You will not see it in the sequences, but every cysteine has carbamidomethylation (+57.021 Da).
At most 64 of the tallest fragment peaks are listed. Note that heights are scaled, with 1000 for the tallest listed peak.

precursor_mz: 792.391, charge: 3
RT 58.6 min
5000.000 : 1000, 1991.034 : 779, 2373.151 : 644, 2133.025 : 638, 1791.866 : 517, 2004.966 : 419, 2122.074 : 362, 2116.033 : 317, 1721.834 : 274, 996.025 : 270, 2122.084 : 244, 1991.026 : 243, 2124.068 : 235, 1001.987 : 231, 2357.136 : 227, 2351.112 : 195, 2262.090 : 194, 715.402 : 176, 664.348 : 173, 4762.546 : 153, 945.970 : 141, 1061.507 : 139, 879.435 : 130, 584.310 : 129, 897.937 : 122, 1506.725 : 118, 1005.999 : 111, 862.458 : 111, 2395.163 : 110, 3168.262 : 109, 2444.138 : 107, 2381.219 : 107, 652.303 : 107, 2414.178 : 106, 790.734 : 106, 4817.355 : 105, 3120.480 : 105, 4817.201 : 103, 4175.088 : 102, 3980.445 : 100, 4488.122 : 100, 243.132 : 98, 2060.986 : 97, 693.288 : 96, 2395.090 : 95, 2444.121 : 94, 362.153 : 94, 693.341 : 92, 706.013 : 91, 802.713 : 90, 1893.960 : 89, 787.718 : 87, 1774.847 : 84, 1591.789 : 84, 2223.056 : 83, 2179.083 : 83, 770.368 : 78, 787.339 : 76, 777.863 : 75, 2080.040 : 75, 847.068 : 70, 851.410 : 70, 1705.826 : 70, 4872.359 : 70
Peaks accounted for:
b2	243.132
b5	584.310
y5	652.303
b7	770.368
b8-18	851.410
y7	879.435
y17(2+)	945.970
y13	1506.725
b16-18	1705.826
y16-17	1774.847
y16	1791.866
y18	2004.966
y19-17	2116.033
y19	2133.025
y20	2262.090
Best hit: IEQNVADVDRDGALNINEFSR - fairly confident, 90%
Chemical formula: C99H159N31O37; Bond coverage: 9 of 20; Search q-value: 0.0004

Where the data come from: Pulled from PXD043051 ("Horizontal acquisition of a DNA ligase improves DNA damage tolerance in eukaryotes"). Source organism: Adineta vaga. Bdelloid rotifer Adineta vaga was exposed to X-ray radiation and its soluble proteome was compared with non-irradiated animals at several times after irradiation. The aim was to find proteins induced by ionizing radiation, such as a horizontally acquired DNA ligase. Sample details: material: whole animal soluble protein extract. Protease for the digest: trypsin. Mass spectrometer: timsTOF Pro.